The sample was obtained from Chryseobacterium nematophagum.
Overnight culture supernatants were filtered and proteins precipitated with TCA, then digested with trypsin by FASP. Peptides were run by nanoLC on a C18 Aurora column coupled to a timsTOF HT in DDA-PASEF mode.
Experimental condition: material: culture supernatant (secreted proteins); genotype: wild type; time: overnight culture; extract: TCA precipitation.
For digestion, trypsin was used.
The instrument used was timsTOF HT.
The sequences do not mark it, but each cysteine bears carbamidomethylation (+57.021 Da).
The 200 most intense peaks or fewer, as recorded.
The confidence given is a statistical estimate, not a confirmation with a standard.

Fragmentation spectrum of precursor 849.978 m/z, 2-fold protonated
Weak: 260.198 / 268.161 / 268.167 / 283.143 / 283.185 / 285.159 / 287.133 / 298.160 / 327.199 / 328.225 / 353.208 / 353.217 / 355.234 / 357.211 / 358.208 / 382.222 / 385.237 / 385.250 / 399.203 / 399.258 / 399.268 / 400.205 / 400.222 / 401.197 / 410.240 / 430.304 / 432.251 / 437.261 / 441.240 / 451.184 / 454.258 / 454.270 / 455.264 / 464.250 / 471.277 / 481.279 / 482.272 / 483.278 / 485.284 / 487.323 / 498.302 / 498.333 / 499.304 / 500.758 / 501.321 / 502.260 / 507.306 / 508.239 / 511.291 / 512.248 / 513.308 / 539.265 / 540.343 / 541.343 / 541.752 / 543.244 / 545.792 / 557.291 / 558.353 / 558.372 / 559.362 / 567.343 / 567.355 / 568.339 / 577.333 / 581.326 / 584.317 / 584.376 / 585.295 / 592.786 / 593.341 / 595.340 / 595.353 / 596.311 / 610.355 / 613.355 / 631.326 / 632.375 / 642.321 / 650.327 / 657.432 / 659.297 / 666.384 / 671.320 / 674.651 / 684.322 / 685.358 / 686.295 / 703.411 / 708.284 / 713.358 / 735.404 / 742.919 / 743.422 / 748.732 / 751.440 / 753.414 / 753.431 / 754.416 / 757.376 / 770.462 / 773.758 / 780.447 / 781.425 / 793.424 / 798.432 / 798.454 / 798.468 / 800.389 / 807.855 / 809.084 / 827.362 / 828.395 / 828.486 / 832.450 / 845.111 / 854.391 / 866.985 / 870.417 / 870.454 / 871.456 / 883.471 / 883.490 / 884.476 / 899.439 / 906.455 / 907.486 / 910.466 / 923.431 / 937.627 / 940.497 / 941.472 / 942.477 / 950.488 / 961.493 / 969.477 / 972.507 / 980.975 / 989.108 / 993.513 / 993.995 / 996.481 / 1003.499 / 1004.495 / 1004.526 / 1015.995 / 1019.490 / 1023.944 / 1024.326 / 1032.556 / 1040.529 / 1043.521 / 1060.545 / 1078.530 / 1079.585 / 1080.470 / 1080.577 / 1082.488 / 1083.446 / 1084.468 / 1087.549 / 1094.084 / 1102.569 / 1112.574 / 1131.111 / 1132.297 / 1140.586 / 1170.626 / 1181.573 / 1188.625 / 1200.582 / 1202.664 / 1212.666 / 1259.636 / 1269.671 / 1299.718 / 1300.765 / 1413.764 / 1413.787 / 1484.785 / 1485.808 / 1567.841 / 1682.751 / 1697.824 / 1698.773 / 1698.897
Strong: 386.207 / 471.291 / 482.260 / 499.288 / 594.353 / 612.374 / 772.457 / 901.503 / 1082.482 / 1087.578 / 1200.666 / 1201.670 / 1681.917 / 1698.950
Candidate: LTANVLWEDVQGLIK - 0.99
Mods: none | Chemical formula: C78H127N19O23 | Calculated mass: 1697.9352 Da | Explained intensity: 52% | Backbone bonds with an ion: 12 of 14 | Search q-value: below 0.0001 | Measured neutral mass: 1697.941 Da | Order taken from the database: G12-L13, I14-K15
Explained peaks: 260.198 [y2], 430.304 [y4], 558.372 [y5], 657.432 [y6], 772.457 [y7], 901.503 [y8], 1087.578 [y9], 1200.666 [y10], 1299.718 [y11], 1413.764 [y12], 742.919 [y13^2], 793.424 [y14^2], 400.222 [b4], 499.288 [b5], 612.374 [b6], 798.454 [b7], 1269.671 [b11], 883.490 [y8-18], 1567.841 [y14-18], 268.167 [b3-18], 481.279 [b5-18], 482.260 [b5-17], 594.353 [b6-18], 595.340 [b6-17], 780.447 [b7-18], 781.425 [b7-17], 910.466 [b8-17], 471.291 [a5], 584.376 [a6], 770.462 [a7], 1698.950 [prec], 285.159 [int(ANV)], 386.207 [int(TANV)], 595.353 [b6-18+i], 743.422 [y13^2+i], 1201.670 [y10+i], 1202.664 [y10+2i]